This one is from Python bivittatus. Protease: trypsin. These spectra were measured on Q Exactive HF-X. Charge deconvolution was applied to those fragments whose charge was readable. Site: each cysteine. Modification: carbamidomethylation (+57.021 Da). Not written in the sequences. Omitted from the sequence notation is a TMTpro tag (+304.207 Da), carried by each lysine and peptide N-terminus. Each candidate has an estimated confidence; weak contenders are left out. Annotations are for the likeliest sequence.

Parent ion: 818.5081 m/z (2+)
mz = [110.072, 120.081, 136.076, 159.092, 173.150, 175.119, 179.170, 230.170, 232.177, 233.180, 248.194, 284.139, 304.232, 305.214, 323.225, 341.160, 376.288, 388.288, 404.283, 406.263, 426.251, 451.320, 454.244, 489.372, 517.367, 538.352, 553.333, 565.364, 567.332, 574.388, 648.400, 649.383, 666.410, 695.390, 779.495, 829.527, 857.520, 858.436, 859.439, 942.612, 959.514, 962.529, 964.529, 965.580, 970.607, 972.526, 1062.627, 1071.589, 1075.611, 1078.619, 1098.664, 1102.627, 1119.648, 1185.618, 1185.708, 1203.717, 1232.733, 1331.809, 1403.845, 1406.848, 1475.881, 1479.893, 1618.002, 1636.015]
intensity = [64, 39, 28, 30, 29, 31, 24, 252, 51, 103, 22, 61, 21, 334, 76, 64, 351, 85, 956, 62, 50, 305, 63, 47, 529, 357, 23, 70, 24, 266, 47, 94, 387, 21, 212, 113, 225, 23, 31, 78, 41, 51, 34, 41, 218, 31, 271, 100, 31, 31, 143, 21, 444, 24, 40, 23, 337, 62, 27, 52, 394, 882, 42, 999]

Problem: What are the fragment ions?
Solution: 451.320 (y1+); 538.352 (y2+); 666.410 (y3+); 779.495 (y4+); 965.580 (y5+); 1062.627 (y6+); 1119.648 (y7+); 1232.733 (y8+); 404.283 (b1+); 517.367 (b2+); 574.388 (b3+); 857.520 (b5+); 970.607 (b6+); 1098.664 (b7+); 648.400 (y3-H2O+); 649.383 (y3-NH3+); 1102.627 (y7-NH3+); 376.288 (a1+); 489.372 (a2+); 829.527 (a5+); 942.612 (a6+); 1636.015 (precursor+); 284.139 (int(PW)); 341.160 (int(GPW)); 454.244 (int(IGPW)); 159.092 (immonium W); 305.214 (tag ion)

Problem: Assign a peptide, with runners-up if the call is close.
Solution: VIGPWIQSK
ID confidence: 99%

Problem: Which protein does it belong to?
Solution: Alpha-actinin-2 (LOC103049266, A0A9F2WJN7), residues 576 to 584.